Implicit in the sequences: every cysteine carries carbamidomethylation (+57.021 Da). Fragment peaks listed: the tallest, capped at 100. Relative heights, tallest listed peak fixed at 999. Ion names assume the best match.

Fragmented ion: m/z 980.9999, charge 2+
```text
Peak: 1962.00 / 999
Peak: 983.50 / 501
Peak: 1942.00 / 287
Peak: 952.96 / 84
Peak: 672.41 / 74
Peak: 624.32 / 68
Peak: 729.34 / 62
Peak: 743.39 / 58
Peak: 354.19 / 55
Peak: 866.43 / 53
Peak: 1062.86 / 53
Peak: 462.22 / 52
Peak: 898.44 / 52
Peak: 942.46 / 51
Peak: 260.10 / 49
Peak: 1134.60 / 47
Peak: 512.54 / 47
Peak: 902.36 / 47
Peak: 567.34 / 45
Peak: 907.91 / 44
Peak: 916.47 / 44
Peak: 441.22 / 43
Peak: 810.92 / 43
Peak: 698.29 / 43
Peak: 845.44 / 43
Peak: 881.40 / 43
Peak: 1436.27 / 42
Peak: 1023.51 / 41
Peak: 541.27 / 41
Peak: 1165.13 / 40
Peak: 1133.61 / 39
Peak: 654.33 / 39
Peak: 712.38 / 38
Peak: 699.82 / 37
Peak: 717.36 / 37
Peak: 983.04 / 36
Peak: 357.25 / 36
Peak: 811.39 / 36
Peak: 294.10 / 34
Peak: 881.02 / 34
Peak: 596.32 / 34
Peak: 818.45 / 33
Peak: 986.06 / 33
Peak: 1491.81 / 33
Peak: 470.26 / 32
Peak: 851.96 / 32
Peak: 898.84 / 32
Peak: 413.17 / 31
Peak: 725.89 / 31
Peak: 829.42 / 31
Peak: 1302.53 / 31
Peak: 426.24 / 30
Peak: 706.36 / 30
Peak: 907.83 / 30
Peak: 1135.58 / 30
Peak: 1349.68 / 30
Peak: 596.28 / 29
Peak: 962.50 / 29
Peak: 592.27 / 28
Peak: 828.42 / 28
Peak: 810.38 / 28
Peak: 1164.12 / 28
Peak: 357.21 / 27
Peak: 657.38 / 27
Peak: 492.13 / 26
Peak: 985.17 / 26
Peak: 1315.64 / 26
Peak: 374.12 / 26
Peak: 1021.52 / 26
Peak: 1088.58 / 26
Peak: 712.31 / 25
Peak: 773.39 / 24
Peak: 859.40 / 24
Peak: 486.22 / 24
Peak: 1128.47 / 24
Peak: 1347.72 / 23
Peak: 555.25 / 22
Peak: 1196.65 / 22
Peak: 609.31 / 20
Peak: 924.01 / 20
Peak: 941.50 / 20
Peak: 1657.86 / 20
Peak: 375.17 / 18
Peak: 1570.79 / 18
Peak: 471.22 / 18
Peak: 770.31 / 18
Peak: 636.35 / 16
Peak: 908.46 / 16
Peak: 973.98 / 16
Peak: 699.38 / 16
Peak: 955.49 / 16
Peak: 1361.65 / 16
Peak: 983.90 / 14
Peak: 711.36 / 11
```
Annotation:
y(4)	462.22
y(5)	609.31
y(8)	866.43
y(11)	1133.61
y(16)++	851.96
y(17)++	916.47
b(4)	486.22
b(6)	729.34
b(7)	828.42
b(16)	1657.86
b(16)++	829.42
y(5)-NH3	592.27
b(6)-NH3	712.31
b(7)-NH3	811.39
Peptide: EENLKDVPVAVSAFSAER
Posterior probability: 90%
Modified residues: none; Precursor mass error: -2.5 ppm; Matched intensity: 10%; Neutral mass: 1959.985 Da; Order taken from the database: N3-L4, K5-D6, P8-A10, V11-A13, S15-A16, E17-R18

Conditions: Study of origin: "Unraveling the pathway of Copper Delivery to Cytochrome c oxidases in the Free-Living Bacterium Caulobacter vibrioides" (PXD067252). The sample originates from Caulobacter vibrioides NA1000. Conditions of this sample: strain: NA1000; material: whole cells. The enzyme used for digestion was trypsin. The experiment used timsTOF Pro as its mass spectrometer.